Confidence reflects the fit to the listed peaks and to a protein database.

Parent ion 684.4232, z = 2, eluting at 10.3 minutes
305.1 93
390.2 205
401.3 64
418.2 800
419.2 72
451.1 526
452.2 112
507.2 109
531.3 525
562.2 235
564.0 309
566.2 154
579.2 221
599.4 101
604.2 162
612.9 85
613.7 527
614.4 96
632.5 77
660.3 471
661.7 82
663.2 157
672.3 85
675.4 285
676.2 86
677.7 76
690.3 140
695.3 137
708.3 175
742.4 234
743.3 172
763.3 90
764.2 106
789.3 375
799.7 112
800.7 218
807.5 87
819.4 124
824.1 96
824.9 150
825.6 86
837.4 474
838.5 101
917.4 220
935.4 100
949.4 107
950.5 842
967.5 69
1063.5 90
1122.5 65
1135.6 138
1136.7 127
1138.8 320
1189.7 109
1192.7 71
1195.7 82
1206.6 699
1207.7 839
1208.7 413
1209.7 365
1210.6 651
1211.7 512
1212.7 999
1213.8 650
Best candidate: (itraq8)-LLEEAGK(itraq8) [tentative, 45%]; (itraq8)-IIEEAGK(itraq8) [tentative, 45%]
Leucine and isoleucine cannot be told apart here.
Neutral mass: 1366.832 Da
Fragment annotation (best match): a1 (390.2), b1 (418.2), y1 (451.1), y1 M+1 (452.2), b2 (531.3), y3 (579.2), b3 (660.3), precursor-18(2+) (675.4), y4-18 (690.3), y4 (708.3), b4 (789.3), y5 (837.4), y5 M+1 (838.5), b6 (917.4), y6 (950.5)

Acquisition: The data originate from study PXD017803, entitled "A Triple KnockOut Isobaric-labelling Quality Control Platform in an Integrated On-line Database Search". organism=Saccharomyces cerevisiae. Yeast digests labelled with TMTpro following the SL-TMT protocol; analysed on Orbitrap Fusion/Fusion Lumos by real-time search SPS-MS3 or high-resolution MS2. Proteolysis was carried out with trypsin. Ions fragmented via CID. The fragment scans are low resolution (about ±0.5 m/z).